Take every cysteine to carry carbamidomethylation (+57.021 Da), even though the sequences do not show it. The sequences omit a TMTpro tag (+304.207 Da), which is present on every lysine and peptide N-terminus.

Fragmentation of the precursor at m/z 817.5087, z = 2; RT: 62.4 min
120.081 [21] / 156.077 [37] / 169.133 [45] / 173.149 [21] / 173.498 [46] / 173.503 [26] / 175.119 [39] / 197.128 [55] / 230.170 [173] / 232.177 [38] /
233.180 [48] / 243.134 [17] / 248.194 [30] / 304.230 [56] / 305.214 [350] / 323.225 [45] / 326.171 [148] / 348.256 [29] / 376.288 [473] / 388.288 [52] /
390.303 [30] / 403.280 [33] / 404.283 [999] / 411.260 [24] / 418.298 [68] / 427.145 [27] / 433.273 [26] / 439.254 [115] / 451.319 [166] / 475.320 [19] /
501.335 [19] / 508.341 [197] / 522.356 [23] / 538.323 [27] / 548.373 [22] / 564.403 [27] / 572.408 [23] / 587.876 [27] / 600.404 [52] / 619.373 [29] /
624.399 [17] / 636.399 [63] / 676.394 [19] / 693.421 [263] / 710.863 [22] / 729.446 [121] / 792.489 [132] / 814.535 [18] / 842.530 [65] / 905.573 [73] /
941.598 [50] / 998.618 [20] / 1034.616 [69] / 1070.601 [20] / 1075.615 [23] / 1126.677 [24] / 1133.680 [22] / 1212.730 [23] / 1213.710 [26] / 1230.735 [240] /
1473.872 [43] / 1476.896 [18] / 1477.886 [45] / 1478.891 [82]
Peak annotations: 451.319 y1, 508.341 y2, 636.399 y3, 693.421 y4, 792.489 y5, 905.573 y6, 1034.616 y7, 1133.680 y8, 1230.735 y9, 404.283 b1, 501.335 b2, 600.404 b3, 729.446 b4, 842.530 b5, 941.598 b6, 998.618 b7, 1126.677 b8, 619.373 y3-NH3, 676.394 y4-NH3, 1212.730 y9-H2O, 1213.710 y9-NH3, 376.288 a1, 572.408 a3, 814.535 a5, 169.133 internal-PV-CO, 197.128 internal-PV, 243.134 internal-EI, 326.171 internal-PVE, 439.254 internal-PVEI, 538.323 internal-PVEIV, 305.214 tag ion
Call: VPVEIVGQGK
Certainty: 99%
Modifications: only the fixed ones
Intensity explained: 76%
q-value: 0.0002
Protein match: F-box protein 10 (Fbxo10, A0ABK0LMG6)

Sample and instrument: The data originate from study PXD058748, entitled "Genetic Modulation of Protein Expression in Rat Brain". Taxonomy: Rattus norvegicus. Experimental condition: material: whole brain. Proteins were proteolysed with trypsin. The instrument was Orbitrap Fusion, and the fragmentation method was HCD.